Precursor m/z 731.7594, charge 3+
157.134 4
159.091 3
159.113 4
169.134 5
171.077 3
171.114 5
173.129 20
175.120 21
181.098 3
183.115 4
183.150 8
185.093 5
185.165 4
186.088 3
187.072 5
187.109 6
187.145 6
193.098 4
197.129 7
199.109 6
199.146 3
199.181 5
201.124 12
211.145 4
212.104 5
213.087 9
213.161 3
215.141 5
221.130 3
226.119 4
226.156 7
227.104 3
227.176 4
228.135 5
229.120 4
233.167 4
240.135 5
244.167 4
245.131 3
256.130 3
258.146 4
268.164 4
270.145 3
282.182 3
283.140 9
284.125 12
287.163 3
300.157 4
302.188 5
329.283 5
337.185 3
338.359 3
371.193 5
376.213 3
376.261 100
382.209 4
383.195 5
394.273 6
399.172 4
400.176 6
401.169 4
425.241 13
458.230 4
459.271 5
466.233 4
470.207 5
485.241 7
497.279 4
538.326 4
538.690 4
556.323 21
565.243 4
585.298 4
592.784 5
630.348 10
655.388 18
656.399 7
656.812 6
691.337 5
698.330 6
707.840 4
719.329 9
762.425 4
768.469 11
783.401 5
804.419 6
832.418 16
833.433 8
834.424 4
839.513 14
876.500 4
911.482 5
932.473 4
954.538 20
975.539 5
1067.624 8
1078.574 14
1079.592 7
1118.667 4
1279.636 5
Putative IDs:
1. SISTSLPVLDLIDAIVPNAVR (fairly high)
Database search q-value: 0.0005
Order not shown by the fragments: S1-I2, S3-L11, N18-V20
Peak identities: {"a2": 173.129, "y1": 175.120, "b2-H2O": 183.115, "b2": 201.124, "b3-H2O": 270.145, "internal-PNA": 283.140, "internal-IDA": 300.157, "b4-H2O": 371.193, "internal-VPNA": 382.209, "internal-PVLD": 425.241, "b5-H2O": 458.230, "y4": 459.271, "internal-PVLDL": 538.326, "y5": 556.323, "y6": 655.388, "y7": 768.469, "y8": 839.513, "y9": 954.538, "y10": 1067.624}

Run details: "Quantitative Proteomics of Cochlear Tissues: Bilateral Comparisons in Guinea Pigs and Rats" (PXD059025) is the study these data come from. Species in the dataset: Rattus norvegicus and Cavia porcellus. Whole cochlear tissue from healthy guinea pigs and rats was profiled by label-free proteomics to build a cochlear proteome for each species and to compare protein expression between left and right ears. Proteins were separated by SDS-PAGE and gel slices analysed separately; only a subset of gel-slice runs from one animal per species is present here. Conditions of this sample: run type: fraction series; material: cochlea (whole tissue); health: healthy; extract: SDS-PAGE in-gel trypsin digest; fraction: gel slice 4. Cleaved with trypsin. Acquired on Q Exactive with HCD.